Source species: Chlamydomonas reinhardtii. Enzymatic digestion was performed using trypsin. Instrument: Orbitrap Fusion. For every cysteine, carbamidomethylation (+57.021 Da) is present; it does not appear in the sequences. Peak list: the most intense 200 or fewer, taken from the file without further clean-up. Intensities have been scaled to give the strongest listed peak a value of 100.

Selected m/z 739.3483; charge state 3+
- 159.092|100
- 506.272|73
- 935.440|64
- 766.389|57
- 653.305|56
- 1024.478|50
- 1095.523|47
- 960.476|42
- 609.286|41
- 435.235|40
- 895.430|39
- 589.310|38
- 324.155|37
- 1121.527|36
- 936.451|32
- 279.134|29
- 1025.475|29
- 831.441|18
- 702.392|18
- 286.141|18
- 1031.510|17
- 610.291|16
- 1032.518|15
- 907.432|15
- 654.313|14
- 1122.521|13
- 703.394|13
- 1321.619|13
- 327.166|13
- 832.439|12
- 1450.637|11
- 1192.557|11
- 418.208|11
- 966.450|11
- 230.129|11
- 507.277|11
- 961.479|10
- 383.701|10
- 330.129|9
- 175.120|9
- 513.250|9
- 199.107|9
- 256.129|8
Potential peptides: {"IGDPPEPTGAWAEEIM[Oxidation]APYR": "99%"}
Modifications: oxidation on M16; Formula: C99H146N24O32S; Error: -1.1 ppm; Intensity explained: 91%; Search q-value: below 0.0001; Source protein: DJ-1/PfpI domain-containing protein (CHLRE_01g004950v5, A8JFZ4); Organism: Chlamydomonas reinhardtii; Residues whose order the peaks leave open: I1-D3, P4-E6, P7-A10, P18-Y19
Ion assignments: immonium W at 159.092, y1 at 175.120, int PT at 199.107, int PTG at 256.129, b3 at 286.141, int PPE at 324.155, int PTGA at 327.166, int AEE at 330.129, y6^2+ at 383.701, y3-17 at 418.208, y3 at 435.235, y4 at 506.272, y4 iso1 at 507.277, y5-64 at 589.310, b6 at 609.286, b6 iso1 at 610.291, y5 at 653.305, y5 iso1 at 654.313, y6-64 at 702.392, y6-64 iso1 at 703.394, y6 at 766.389, y7 at 895.430, b10 at 935.440, b10 iso1 at 936.451, y8-64 at 960.476, y8-64 iso1 at 961.479, y8 at 1024.478, y8 iso1 at 1025.475, y9-64 at 1031.510, y9-64 iso1 at 1032.518, y9 at 1095.523, b11 at 1121.527, b11 iso1 at 1122.521, b12 at 1192.557, b13 at 1321.619, b14 at 1450.637